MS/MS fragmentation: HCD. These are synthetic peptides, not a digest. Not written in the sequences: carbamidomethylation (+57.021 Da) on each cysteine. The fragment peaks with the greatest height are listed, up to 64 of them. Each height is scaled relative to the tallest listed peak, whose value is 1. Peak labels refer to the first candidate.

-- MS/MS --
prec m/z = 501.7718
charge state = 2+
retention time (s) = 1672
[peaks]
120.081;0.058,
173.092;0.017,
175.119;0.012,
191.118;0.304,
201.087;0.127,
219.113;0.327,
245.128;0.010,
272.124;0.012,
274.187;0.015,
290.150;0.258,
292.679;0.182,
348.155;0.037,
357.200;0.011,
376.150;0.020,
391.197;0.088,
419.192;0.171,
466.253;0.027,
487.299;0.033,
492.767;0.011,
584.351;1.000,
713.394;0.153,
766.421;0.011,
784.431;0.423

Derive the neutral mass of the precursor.
1001.529 Da, i.e. (m/z − 1.00728) × 2.

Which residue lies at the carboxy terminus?
R = arginine.

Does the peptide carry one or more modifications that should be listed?
The answer is no.

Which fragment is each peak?
120.081 (F immonium) | 173.092 (internal AE-CO) | 175.119 (y(1)) | 191.118 (a(2)) | 201.087 (internal AE) | 219.113 (b(2)) | 274.187 (y(2)) | 290.150 (b(3)) | 292.679 (y(6)²⁺) | 348.155 (internal FAE) | 357.200 (y(7)²⁺) | 391.197 (a(4)) | 419.192 (b(4)) | 466.253 (y(9)²⁺) | 487.299 (y(5)) | 492.767 (p-H2O²⁺) | 584.351 (y(6)) | 713.394 (y(7)) | 766.421 (y(8)-H2O) | 784.431 (y(8))

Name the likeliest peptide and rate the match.
AFAEPGGVVR (very high, 99%)

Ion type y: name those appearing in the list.
y1, y2, y5, y6, y7, y8 and y9.

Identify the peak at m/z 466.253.
The signal at m/z 466.253 is annotated y(9)²⁺: the last 9 residues (FAEPGGVVR), charge 2+.

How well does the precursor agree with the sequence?
The error is -0.4 ppm, given a calculated m/z of 501.7720.